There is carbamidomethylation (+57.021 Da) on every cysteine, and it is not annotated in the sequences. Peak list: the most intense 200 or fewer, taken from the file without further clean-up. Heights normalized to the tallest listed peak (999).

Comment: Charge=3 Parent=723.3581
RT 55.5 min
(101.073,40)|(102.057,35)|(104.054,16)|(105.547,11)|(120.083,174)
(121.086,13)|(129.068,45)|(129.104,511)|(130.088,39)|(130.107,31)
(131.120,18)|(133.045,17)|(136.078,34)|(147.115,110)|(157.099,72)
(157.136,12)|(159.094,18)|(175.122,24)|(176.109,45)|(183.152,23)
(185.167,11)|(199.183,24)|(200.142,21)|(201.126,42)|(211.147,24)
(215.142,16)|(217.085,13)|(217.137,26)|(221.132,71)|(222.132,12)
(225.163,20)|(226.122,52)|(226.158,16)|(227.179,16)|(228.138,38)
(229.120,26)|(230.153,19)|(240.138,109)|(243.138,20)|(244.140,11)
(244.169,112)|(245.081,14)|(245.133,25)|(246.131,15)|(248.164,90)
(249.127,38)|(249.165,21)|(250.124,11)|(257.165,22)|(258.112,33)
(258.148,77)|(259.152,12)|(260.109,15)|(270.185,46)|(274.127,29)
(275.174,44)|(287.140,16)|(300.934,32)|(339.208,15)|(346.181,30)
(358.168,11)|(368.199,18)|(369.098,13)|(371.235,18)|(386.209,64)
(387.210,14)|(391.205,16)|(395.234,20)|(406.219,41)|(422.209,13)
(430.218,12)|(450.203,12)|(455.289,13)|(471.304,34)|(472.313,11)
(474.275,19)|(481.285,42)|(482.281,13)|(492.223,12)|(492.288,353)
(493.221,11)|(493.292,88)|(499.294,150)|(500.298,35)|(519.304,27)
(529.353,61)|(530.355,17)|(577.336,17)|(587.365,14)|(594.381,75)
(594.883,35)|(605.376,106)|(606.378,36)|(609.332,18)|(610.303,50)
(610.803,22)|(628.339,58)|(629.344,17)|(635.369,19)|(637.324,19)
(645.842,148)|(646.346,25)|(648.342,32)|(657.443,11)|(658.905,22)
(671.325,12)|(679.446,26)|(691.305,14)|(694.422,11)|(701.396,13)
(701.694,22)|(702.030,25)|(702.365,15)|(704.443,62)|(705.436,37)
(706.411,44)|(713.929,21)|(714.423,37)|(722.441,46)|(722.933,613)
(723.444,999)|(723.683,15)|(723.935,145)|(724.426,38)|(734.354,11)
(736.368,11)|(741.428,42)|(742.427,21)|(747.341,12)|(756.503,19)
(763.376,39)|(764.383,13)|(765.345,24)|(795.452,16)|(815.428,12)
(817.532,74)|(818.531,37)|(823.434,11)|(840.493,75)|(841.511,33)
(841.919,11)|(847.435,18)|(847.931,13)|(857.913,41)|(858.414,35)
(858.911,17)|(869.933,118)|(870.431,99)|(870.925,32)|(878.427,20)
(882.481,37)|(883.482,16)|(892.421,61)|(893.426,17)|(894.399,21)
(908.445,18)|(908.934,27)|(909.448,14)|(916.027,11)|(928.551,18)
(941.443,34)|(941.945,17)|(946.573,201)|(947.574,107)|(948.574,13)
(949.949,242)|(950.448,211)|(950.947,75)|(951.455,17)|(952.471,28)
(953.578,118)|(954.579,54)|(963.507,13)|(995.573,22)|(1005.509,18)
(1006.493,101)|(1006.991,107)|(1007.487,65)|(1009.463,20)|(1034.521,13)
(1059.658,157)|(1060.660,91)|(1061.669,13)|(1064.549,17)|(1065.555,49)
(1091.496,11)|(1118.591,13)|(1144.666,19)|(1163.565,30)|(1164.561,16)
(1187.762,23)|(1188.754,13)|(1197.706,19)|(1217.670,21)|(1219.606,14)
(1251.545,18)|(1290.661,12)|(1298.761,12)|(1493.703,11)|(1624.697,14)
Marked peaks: 147.115 is y(1), 275.174 is y(2), 406.219 is y(3), 519.304 is y(4), 648.342 is y(5), 763.376 is y(6), 892.421 is y(7), 1005.509 is y(8), 869.933 is y(14) 2+, 949.949 is y(15) 2+, 1006.493 is y(16) 2+, 671.325 is y(16) 3+, 157.099 is b(2), 270.185 is b(3), 430.218 is b(4), 1034.521 is b(9), 1163.565 is b(10), 130.088 is y(1)-NH3, 257.165 is y(2)-H2O, 258.148 is y(2)-NH3, 941.443 is y(15)-NH3 2+, 129.104 is a(2), 358.168 is int VEE, 101.073 is Q immonium, 102.057 is E immonium, 104.054 is M immonium, 133.045 is C(cam) immonium, 136.078 is Y immonium, 130.107 is a(2) isotope, 259.152 is y(2)-NH3 isotope, 764.383 is y(6) isotope, 870.431 is y(14) 2+ isotope, 870.925 is y(14) 2+ 2nd isotope, 893.426 is y(7) isotope, 941.945 is y(15)-NH3 2+ isotope, 950.448 is y(15) 2+ isotope, 950.947 is y(15) 2+ 2nd isotope, 951.455 is y(15) 2+ 3rd isotope, 1006.991 is y(16) 2+ isotope, 1007.487 is y(16) 2+ 2nd isotope, 1164.561 is b(10) isotope
Best match: GVICGYRVEEIEDELMQK (secure)
Modified residues: only the fixed ones
Chemical formula: C92H150N24O32S2
Precursor mass error: +10.8 ppm
Explained intensity: 26%
Bonds covered: 12 of 17
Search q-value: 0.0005
Source protein: DUF2200 domain-containing protein (RAK27_10985, A0AAW9JX32)
Position in protein: 76-93
Species: Carnobacterium maltaromaticum
Measured neutral mass: 2167.052 Da
Probable second peptide in the scan: GAEKIELVLPFTK, 2+, precursor 722.94. Ions: 129.068 is b(2), 248.164 is y(2), 258.112 is b(3), 386.209 is b(4), 395.234 is y(3), 492.288 is y(4), 499.294 is b(5), 605.376 is y(5), 628.339 is b(6), 704.443 is y(6), 741.428 is b(7), 817.532 is y(7), 840.493 is b(8), 946.573 is y(8), 953.578 is b(9), 1059.658 is y(9), 1187.762 is y(10), 1197.706 is b(11), 1298.761 is b(12)

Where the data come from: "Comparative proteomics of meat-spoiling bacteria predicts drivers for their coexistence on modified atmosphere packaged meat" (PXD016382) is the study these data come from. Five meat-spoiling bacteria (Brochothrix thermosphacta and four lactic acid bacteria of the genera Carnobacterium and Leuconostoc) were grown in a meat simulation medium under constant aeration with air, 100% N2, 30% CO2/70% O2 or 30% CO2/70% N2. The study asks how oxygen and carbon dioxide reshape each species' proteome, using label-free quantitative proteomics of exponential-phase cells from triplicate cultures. The sample was digested using trypsin. Spectra were recorded on Q Exactive HF-X using HCD fragmentation.